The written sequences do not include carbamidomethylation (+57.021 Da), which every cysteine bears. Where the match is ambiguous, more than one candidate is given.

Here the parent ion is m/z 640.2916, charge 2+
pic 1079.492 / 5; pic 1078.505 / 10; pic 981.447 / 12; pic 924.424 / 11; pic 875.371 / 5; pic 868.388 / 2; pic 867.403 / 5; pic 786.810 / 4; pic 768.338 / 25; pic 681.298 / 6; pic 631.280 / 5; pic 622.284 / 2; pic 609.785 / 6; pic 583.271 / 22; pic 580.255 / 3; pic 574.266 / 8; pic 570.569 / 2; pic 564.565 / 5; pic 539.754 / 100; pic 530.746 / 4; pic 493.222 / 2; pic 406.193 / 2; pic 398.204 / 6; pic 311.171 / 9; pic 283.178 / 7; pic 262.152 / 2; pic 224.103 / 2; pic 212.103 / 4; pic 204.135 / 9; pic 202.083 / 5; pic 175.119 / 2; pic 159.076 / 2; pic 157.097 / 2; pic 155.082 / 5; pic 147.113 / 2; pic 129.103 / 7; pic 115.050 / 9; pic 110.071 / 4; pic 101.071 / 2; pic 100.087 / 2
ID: [Carbamyl]-ASPGGVSTSSSDGK (prob. 99%)
PTMs: carbamylation on the N-terminus; Molecular formula: C49H82N16O24; Share of listed intensity explained: 84%; Bonds covered: 12 of 13; Measured neutral mass: 1278.569 Da; Residues whose order the peaks leave open: S11-D12
Peak labels:
pic 1079.492 / 5 "?"; pic 1078.505 / 10 "y(12)"; pic 981.447 / 12 "y(11)"; pic 924.424 / 11 "y(10)"; pic 875.371 / 5 "?"; pic 868.388 / 2 "?"; pic 867.403 / 5 "y(9)"; pic 786.810 / 4 "?"; pic 768.338 / 25 "y(8)"; pic 681.298 / 6 "y(7)"; pic 631.280 / 5 "p-H2O++"; pic 622.284 / 2 "?"; pic 609.785 / 6 "?"; pic 583.271 / 22 "y(13)++"; pic 580.255 / 3 "y(6)"; pic 574.266 / 8 "y(13)-H2O++"; pic 570.569 / 2 "?"; pic 564.565 / 5 "?"; pic 539.754 / 100 "y(12)++"; pic 530.746 / 4 "y(12)-H2O++"; pic 493.222 / 2 "y(5)"; pic 406.193 / 2 "y(4)"; pic 398.204 / 6 "internal-PGGVS"; pic 311.171 / 9 "internal-PGGV"; pic 283.178 / 7 "?"; pic 262.152 / 2 "?"; pic 224.103 / 2 "?"; pic 212.103 / 4 "internal-PGG"; pic 204.135 / 9 "y(2)"; pic 202.083 / 5 "b(2)"; pic 175.119 / 2 "?"; pic 159.076 / 2 "?"; pic 157.097 / 2 "internal-GV"; pic 155.082 / 5 "internal-PG"; pic 147.113 / 2 "y(1)"; pic 129.103 / 7 "y(1)-H2O"; pic 115.050 / 9 "b(1)"; pic 110.071 / 4 "?"; pic 101.071 / 2 "?"; pic 100.087 / 2 "?"

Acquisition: The sample derives from Homo sapiens. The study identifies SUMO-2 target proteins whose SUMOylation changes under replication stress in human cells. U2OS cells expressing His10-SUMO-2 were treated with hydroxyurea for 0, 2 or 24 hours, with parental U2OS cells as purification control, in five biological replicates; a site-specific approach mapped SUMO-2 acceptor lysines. Recorded for this sample: strain: U2OS; treatment: hydroxyurea; time: 2 h; extract: His10-SUMO-2 conjugate purification (denaturing). Enzyme used for proteolysis: trypsin. Ions fragmented via HCD.